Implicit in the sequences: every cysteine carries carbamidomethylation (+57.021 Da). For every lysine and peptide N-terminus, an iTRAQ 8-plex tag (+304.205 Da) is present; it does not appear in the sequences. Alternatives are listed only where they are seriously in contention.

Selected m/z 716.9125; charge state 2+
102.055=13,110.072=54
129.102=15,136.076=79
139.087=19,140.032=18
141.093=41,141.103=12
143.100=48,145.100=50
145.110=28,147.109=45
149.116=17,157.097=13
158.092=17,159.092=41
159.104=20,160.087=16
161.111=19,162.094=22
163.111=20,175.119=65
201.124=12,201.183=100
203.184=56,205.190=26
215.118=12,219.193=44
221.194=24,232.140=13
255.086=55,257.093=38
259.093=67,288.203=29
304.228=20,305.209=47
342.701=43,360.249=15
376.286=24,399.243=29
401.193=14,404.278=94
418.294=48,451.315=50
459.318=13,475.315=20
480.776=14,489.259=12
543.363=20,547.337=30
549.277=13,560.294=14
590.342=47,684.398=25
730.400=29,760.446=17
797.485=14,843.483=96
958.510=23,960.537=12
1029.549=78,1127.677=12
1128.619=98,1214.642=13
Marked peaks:
843.483: y8
404.278: b1
1029.549: y10
175.119: y1
590.342: b3
159.092: imm. W
730.400: y7
376.286: a1
958.510: y9
475.315: b2
158.092: y1-NH3
760.446: b5
401.193: y3-NH3
560.294: y5
232.140: y2
489.259: y4
Suggested sequence: VADIGLAAWGR (confident)
PTMs: only the fixed ones; Matched intensity: 28%; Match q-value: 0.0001; Precursor neutral mass: 1431.810 Da

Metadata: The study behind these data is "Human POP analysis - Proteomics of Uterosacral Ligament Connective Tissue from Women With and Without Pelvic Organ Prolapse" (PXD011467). Source species: Homo sapiens. The sample: material: uterosacral ligament connective tissue. Proteins were subjected to digestion with trypsin. The data come from Q Exactive.